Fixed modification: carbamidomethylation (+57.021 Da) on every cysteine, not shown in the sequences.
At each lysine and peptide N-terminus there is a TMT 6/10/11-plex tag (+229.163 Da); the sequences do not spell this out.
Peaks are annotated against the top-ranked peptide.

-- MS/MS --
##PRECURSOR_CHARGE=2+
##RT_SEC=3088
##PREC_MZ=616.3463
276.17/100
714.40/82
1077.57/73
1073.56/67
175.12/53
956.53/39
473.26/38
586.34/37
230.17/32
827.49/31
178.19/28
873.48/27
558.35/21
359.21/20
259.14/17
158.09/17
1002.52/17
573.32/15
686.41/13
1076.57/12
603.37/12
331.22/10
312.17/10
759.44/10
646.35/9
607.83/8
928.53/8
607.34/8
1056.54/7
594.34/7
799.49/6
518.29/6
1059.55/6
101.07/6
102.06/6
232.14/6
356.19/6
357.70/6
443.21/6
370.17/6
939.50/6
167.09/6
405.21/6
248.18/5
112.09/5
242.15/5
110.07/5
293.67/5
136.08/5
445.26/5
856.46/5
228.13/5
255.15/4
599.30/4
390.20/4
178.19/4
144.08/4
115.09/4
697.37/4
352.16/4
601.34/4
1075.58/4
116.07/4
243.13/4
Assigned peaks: 175.12 (y1+ +R) | 276.17 (y2+ +T) | 405.21 (y3+ +E) | 518.29 (y4+ +L) | 646.35 (y5+ +Q) | 759.44 (y6+ +L) | 873.48 (y7+ +N) | 359.21 (b1+ +Q(+0.98)) | 473.26 (b2+ +N) | 586.34 (b3+ +L) | 714.40 (b4+ +Q) | 827.49 (b5+ +L) | 956.53 (b6+ +E) | 158.09 (y1-NH3+) | 259.14 (y2-NH3+) | 856.46 (y7-NH3+) | 697.37 (b4-NH3+) | 939.50 (b6-NH3+) | 331.22 (a1+) | 445.26 (a2+) | 558.35 (a3+) | 686.41 (a4+) | 799.49 (a5+) | 928.53 (a6+) | 607.34 (precursor-H2O++) | 607.83 (precursor-NH3++) | 228.13 (int. NL) | 242.15 (int. LQ) | 243.13 (int. LE) | 356.19 (int. NLQ) | 101.07 (Imm-Q) | 102.06 (Imm-E) | 112.09 (Imm-R-NH3) | 230.17 (cleaved tag)
Ranking:
1. Q(+0.98)NLQLETR (almost certain, 99%)
Modifications: deamidation on Q1
Monoisotopic mass: 1230.6771 Da
Error: +0.8 ppm
Bonds covered: 7 of 7

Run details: Sample species: Homo sapiens. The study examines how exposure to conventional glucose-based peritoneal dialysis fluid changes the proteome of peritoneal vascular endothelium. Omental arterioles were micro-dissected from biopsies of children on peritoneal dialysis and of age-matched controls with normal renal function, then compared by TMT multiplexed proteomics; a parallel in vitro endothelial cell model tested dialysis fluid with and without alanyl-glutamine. Digestion enzyme: trypsin. Fragment spectra were generated by HCD and measured on Q Exactive.